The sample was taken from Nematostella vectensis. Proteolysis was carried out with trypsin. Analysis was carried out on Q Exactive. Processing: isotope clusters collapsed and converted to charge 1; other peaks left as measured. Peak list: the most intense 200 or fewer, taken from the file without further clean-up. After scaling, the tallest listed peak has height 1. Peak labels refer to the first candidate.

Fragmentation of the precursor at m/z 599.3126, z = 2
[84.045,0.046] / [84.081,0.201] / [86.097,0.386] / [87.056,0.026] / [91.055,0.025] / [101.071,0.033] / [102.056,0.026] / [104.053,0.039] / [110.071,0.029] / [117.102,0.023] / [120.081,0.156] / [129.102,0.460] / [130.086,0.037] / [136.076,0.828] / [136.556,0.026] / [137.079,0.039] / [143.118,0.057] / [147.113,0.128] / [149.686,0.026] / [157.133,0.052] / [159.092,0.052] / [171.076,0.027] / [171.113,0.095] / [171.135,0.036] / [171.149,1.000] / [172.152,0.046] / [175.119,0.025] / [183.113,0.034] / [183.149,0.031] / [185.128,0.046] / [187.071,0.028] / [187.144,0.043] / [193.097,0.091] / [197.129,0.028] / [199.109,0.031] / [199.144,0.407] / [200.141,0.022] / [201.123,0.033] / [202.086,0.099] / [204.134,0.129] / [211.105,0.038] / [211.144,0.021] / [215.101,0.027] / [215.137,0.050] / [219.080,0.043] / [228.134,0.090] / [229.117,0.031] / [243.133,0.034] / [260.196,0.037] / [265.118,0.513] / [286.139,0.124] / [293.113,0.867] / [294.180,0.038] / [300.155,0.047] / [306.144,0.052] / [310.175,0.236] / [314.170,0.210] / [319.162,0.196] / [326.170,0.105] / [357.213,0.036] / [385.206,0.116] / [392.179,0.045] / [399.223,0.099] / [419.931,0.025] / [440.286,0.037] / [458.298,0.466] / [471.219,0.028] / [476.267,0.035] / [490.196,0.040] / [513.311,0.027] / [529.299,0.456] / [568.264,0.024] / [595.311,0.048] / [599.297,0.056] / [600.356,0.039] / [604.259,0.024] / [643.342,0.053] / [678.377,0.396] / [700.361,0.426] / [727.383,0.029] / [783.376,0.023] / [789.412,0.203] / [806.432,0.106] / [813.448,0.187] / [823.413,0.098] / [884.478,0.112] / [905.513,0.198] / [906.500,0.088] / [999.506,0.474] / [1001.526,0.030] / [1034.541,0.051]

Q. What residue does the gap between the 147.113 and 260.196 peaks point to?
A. Gap: 113.083 | Match: leucine or isoleucine (L/I) | Residue mass: 113.084

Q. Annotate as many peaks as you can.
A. 84.045 imm. E-H2O | 84.081 imm. K-NH3 | 86.097 imm. L/I | 101.071 imm. Q | 102.056 imm. E | 129.102 y1-H2O | 130.086 y1-NH3 | 136.076 imm. Y | 137.079 imm. Y iso1 | 147.113 y1 | 260.196 y2 | 265.118 a2 | 293.113 b2 | 392.179 b3 | 440.286 y4-H2O | 458.298 y4 | 678.377 y6 | 789.412 y7-NH3 | 806.432 y7 | 905.513 y8 | 1034.541 y9

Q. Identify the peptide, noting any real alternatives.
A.
* YEVQGYPTLK: 99%

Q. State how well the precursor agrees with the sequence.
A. The computed m/z is 599.3111; the error is therefore +2.4 ppm.